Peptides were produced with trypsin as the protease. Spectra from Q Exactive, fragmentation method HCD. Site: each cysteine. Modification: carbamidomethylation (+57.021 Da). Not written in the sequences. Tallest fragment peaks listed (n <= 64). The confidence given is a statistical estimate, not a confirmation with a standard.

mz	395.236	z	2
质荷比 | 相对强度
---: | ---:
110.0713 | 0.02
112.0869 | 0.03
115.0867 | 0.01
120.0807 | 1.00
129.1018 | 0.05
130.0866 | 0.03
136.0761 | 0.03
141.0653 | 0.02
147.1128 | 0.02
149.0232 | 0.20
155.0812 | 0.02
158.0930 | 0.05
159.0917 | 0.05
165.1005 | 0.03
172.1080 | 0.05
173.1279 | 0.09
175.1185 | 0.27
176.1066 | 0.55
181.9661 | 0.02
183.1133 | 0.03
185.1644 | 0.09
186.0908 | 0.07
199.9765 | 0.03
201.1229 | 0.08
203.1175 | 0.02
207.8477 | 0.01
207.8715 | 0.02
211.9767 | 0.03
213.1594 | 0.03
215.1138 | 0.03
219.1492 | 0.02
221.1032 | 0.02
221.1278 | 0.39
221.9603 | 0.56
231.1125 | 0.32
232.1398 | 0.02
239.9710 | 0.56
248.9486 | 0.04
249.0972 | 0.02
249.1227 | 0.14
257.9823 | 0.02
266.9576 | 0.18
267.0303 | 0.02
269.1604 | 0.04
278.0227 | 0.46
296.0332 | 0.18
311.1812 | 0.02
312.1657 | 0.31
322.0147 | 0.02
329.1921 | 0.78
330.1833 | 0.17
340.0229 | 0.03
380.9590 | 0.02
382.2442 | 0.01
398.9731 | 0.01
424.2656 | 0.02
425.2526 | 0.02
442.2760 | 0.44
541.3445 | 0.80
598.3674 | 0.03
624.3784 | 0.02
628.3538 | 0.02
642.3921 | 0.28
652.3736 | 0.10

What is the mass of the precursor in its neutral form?
With 1.00728 as the proton mass, (m/z − 1.00728) × 2 = 788.457 Da.

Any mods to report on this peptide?
No, nothing to report.

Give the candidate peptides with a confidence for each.
FTVIPGR [very strong]

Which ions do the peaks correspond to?
112.0869 -> imm R-NH3, 120.0807 -> imm F, 155.0812 -> int. PG, 158.0930 -> y1-NH3, 173.1279 -> int. TV-CO, 175.1185 -> y1, 183.1133 -> int. TV-H2O, 185.1644 -> int. VI-CO, 201.1229 -> int. TV, 213.1594 -> int. VI, 215.1138 -> y2-NH3, 221.1278 -> a2, 231.1125 -> b2-H2O, 232.1398 -> y2, 249.1227 -> b2, 311.1812 -> y3-H2O, 312.1657 -> y3-NH3, 329.1921 -> y3, 330.1833 -> b3-H2O, 424.2656 -> y4-H2O, 425.2526 -> y4-NH3, 442.2760 -> y4, 541.3445 -> y5, 624.3784 -> y6-H2O, 642.3921 -> y6

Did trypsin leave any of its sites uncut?
Zero.

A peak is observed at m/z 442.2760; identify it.
That peak, m/z 442.2760, is y4: the last 4 residues (IPGR), charge 1+.

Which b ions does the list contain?
b2.